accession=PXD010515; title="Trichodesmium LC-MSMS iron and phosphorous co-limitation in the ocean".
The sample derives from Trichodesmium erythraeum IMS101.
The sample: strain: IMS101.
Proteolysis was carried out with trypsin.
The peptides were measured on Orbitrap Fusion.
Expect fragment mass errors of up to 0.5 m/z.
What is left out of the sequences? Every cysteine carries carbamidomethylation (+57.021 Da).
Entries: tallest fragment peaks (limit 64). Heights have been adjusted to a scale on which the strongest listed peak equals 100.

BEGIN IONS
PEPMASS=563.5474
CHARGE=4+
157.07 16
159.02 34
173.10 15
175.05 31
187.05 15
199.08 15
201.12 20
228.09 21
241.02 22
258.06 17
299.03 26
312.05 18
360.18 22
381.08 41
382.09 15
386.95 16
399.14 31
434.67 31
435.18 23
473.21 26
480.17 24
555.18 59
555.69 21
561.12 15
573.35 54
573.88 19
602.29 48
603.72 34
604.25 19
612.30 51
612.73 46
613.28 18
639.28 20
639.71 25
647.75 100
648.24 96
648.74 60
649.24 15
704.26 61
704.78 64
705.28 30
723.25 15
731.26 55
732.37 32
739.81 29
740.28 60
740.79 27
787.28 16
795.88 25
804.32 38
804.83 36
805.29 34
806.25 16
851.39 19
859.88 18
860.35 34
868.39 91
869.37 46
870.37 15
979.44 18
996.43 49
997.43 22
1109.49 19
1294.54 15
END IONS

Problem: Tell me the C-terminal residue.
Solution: Arginine, symbol R.

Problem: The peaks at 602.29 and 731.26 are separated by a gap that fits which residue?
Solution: gap=128.97; residue=glutamate (E); residue mass=129.04

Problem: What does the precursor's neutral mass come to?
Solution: The neutral mass is 2250.160 Da, from (m/z − 1.00728) × 4.

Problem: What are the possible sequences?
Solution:
* ESLSVQEAIANLQHEELGKR 0.99

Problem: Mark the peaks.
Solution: 175.05 (y1); 360.18 (y3); 473.21 (y4); 602.29 (y5); 731.26 (y6); 868.39 (y7); 434.67 (y7 2+); 996.43 (y8); 1109.49 (y9); 612.30 (y10 2+); 1294.54 (y11); 647.75 (y11 2+); 704.78 (y12 2+); 740.28 (y13 2+); 804.32 (y14 2+); 157.07 (y1-H2O); 851.39 (y7-NH3); 979.44 (y8-NH3); 199.08 (b2-H2O); 312.05 (b3-H2O); 399.14 (b4-H2O); 639.28 (y11-NH3 2+ or y11-H2O 2+); 795.88 (y14-NH3 2+ or y14-H2O 2+); 732.37 (y6 iso1); 869.37 (y7 iso1); 997.43 (y8 iso1)

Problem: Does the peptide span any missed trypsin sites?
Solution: 1 skipped, after K19.

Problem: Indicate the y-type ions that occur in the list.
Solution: y1, y3, y4, y5, y6, y7, y8, y9, y10, y11, y12, y13 and y14.